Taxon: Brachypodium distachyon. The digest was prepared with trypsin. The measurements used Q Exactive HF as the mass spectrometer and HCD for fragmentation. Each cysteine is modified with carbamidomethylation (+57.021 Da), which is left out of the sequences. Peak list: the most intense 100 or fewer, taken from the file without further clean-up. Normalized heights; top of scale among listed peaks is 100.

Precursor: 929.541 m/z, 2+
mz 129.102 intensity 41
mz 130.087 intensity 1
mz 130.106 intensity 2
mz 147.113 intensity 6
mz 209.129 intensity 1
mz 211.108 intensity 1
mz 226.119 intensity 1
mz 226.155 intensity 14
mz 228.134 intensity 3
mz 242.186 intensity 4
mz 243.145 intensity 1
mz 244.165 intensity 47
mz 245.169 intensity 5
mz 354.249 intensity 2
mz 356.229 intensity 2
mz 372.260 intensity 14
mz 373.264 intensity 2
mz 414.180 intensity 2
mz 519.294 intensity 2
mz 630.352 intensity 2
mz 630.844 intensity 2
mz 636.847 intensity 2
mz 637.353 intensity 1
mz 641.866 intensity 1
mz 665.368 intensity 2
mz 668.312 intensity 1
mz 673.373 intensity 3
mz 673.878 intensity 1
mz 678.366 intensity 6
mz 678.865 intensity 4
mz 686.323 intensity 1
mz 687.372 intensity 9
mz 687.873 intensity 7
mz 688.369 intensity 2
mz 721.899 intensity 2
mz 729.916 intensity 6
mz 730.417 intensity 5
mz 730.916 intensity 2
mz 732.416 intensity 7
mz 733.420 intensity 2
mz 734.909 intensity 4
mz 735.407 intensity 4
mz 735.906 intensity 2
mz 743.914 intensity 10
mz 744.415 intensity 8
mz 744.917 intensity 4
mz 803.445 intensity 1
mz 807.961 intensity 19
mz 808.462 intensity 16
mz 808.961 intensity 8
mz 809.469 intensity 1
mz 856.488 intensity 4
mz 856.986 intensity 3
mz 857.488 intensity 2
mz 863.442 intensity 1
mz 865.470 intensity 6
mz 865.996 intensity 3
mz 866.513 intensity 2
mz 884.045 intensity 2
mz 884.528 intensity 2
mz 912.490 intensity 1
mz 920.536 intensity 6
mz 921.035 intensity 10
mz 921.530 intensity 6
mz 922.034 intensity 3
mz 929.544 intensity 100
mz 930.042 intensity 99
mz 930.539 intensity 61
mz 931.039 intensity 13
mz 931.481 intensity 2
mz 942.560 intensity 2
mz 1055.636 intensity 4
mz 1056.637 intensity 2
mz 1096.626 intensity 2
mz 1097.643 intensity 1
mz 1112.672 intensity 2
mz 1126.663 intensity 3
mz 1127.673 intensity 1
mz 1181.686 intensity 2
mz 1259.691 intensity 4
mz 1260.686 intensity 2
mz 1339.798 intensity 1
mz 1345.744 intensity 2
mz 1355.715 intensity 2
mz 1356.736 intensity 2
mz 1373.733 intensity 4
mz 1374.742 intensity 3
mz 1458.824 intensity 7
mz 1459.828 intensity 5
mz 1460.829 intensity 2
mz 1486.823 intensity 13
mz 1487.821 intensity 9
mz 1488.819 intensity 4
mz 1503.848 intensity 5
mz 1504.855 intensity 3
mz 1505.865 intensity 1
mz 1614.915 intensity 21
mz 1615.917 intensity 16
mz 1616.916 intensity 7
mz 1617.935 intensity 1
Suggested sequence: LNKYGRPLLGCTIKPK
Posterior probability: 99%
Not ruled out: none found
Calculated mass: 1857.0659 Da
Bond coverage: 11 of 15
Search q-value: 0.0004
Neutral mass: 1857.067 Da
Ion assignments: 929.54 [precursor++] | 930.04 [precursor++ M+1] | 930.54 [precursor++ M+2] | 244.17 [y2+] | 129.10 [y1-H2O+] | 1614.92 [b14+] | 807.96 [b14++] | 1615.92 [b14+ M+1] | 808.46 [b14++ M+1] | 372.26 [y3+] | 226.16 [y2-H2O+] | 931.04 [precursor++ M+3] | 1486.82 [b13+] | 743.91 [b13++] | 921.04 [precursor-NH3++] | 687.37 [b12++] | 1487.82 [b13+ M+1] | 744.42 [b13++ M+1] | 808.96 [b14++ M+2] | 732.42 [b6+] | 687.87 [b12++ M+1] | 1458.82 [a13+] | 1616.92 [b14+ M+2] | 921.53 [precursor-NH3++ M+1] | 678.37 [b12-H2O++] | 920.54 [precursor-H2O++] | 147.11 [y1+] | 245.17 [y2+ M+1] | 1459.83 [a13+ M+1] | 856.49 [b15++] | 1488.82 [b13+ M+2] | 678.87 [b12-H2O++ M+1] | 734.91 [b13-H2O++] | 1373.73 [b12+] | 1055.64 [b9+] | 744.92 [b13++ M+2] | 242.19 [int(IK)] | 735.41 [b13-H2O++ M+1] | 856.99 [b15++ M+1] | 228.13 [b2+] | 922.03 [precursor-NH3++ M+2] | 1126.66 [y10+] | 1374.74 [b12+ M+1] | 519.29 [b4+] | 373.26 [y3+ M+1] | 354.25 [y3-H2O+] | 1355.72 [b12-H2O+] | 733.42 [b6+ M+1] | 1460.83 [a13+ M+2] | 688.37 [b12++ M+2] | 130.11 [y1-H2O+ M+1] | 857.49 [b15++ M+2] | 942.56 [b8+] | 1345.74 [a12+] | 735.91 [b13-H2O++ M+2] | 1056.64 [b9+ M+1] | 356.23 [b3+] | 636.85 [b11++] | 130.09 [y1-NH3+] | 1127.67 [y10+ M+1] | 211.11 [b2-NH3+] | 243.15 [int(NK)] | 809.47 [b14++ M+3] | 1339.80 [y12+] | 803.45 [y7+] | 637.35 [b11++ M+1]